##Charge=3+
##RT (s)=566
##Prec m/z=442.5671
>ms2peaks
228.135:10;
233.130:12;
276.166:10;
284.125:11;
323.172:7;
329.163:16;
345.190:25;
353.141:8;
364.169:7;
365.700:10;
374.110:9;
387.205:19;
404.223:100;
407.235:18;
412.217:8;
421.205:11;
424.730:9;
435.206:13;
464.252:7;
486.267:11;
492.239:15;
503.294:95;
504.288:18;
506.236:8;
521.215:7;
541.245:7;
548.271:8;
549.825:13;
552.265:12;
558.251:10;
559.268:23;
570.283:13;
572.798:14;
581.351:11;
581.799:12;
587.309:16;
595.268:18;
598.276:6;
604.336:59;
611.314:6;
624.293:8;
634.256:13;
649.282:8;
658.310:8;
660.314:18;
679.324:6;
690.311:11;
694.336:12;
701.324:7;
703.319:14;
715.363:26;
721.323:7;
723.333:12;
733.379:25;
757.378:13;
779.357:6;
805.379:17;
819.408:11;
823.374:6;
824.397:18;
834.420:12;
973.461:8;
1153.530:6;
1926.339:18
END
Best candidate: YKAETETVQTR
ID confidence: highly likely
Competing matches: none
Monoisotopic mass: 1324.6623 Da
Precursor error: +12.9 ppm
Bond coverage: 7 of 10
Annotated peaks:
mz,ion
276.17,y(2)
404.22,y(3)
503.29,y(4)
604.34,y(5)
733.38,y(6)
834.42,y(7)
581.80,y(10)^2
492.24,b(4)
823.37,b(7)
387.21,y(3)-NH3
486.27,y(4)-NH3
587.31,y(5)-NH3
715.36,y(6)-H2O
572.80,y(10)-H2O^2
345.19,b(3)-H2O
805.38,b(7)-H2O

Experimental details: The sample was digested using trypsin. Mass spectrometer used: timsTOF Pro.